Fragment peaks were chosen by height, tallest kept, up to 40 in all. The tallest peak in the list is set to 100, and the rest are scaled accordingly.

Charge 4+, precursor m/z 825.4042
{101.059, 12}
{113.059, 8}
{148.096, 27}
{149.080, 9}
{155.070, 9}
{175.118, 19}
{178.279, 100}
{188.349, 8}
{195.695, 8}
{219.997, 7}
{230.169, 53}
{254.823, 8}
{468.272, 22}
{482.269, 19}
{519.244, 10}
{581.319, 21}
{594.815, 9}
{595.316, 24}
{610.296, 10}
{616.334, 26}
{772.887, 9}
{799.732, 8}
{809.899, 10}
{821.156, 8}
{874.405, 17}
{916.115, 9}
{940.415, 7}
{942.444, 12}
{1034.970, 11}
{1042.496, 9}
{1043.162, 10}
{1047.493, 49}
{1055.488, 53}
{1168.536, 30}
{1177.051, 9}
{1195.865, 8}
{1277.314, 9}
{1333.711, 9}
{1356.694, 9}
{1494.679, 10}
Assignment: [TMT6plex]-C[Carbamidomethyl]ESK[TMT6plex]PEPEETC[Carbamidomethyl]FDK[TMT6plex]YTGNTYR
Est. probability: 99%
Could also be: -
PTMs: a TMT 6/10/11-plex tag on the N-terminus, carbamidomethylation on C1, a TMT 6/10/11-plex tag on K4, carbamidomethylation on C11 and a TMT 6/10/11-plex tag on K14
Formula: C134[13C]12H223N32[15N]3O47S2
Monoisotopic mass: 3297.5891 Da
Mass error: -0.4 ppm
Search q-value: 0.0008
Peptide ends: one end was not made by the enzyme
Fragment ions:
y1+	175.118
tag ion	230.169
b4++	482.269
b2+	519.244
b6++	595.316
y5+	610.296
y8++	616.334
b9++	772.887
prec-NH3++++	821.156
y7+	874.405
b17+++	916.115
y13++	942.444
y15++	1055.488
y17++	1168.536

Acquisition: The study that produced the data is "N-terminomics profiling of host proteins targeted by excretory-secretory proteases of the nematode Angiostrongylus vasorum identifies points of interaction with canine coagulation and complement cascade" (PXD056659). The study covers Canis lupus familiaris and Angiostrongylus vasorum. Proteins were cut into peptides with trypsin. Recorded with HCD fragmentation (instrument: Orbitrap Fusion Lumos).